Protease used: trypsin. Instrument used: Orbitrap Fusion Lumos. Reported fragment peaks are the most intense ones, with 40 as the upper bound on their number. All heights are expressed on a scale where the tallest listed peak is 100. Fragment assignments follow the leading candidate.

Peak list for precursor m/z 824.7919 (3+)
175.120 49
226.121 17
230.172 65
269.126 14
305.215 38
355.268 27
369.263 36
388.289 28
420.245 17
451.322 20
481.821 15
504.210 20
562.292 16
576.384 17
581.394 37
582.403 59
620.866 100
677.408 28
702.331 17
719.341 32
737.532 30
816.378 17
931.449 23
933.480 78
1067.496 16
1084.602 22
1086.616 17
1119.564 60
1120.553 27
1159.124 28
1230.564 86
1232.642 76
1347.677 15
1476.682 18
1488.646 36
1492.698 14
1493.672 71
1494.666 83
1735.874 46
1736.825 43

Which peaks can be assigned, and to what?
ion	m/z
y1+ +R	175.120
y5+	562.292
y9+	933.480
y10+ +W	1119.564
y11+ +I	1232.642
y12+ +D	1347.677
y15+ +PQY	1735.874
b1+ +(tmtpro)-K(tmtpro)	737.532
b1++	369.263
b3++ +PQ	481.821
b5++ +YD	620.866
b6++ +I	677.408
int PQ	226.121
int PQYD	504.210
cleaved tag	305.215

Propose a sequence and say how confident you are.
(tmtpro)-K(tmtpro)PQYDIWGNTVNVSSR
Conf.: 0.99